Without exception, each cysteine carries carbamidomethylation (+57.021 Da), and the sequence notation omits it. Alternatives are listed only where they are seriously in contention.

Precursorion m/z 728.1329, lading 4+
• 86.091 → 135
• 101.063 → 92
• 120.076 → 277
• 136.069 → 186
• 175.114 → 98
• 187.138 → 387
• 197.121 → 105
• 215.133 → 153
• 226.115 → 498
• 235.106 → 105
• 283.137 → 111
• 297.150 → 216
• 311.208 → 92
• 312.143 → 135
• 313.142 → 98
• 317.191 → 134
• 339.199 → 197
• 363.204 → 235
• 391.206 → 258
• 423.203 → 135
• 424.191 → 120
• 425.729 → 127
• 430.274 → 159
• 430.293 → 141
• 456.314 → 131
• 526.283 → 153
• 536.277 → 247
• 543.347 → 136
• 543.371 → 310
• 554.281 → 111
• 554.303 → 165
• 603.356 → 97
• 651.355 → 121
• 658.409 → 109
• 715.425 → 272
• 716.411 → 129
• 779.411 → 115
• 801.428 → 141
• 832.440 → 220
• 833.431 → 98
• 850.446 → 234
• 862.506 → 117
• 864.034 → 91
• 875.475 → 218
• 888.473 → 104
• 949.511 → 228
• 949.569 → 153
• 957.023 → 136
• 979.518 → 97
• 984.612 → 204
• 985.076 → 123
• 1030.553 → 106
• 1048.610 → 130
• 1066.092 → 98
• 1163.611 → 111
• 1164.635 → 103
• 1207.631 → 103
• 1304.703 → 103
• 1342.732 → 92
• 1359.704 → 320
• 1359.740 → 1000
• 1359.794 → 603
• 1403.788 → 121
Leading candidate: QSPQLPQAFYPVGHPVDVSFGDLLAAR
Assignment confidence: 0.90
Formula: C134H201N35O38
Calculated monoisotopic mass: 2908.4872 Da
Share of listed intensity explained: 41%
Cleavages seen: 13 of 26
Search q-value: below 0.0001
Organism: Homo sapiens
Fragment assignments:
317.191 → y(3)+
423.203 → b(4)-H2O+
424.191 → b(4)-NH3+
430.274 → y(4)+
536.277 → b(5)-H2O+
543.371 → y(5)+
554.303 → b(5)+
651.355 → b(6)+
715.425 → y(7)+
779.411 → b(7)+
832.440 → b(8)-H2O+
833.431 → b(8)-NH3+
850.446 → b(8)+
875.475 → y(17)++
949.511 → y(9)+
957.023 → y(18)++
979.518 → b(9)-H2O+
1030.553 → y(19)++
1163.611 → y(11)+
1342.732 → y(13)-NH3+
1359.704 → b(26)-NH3++
1359.740 → y(13)+

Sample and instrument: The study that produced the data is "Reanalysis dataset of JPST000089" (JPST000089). The biological material was derived from Homo sapiens. Recorded for this sample: strain: TIG-120; material: dermal fibroblast cells. The proteins underwent trypsin digestion. Data acquired on TripleTOF 5600.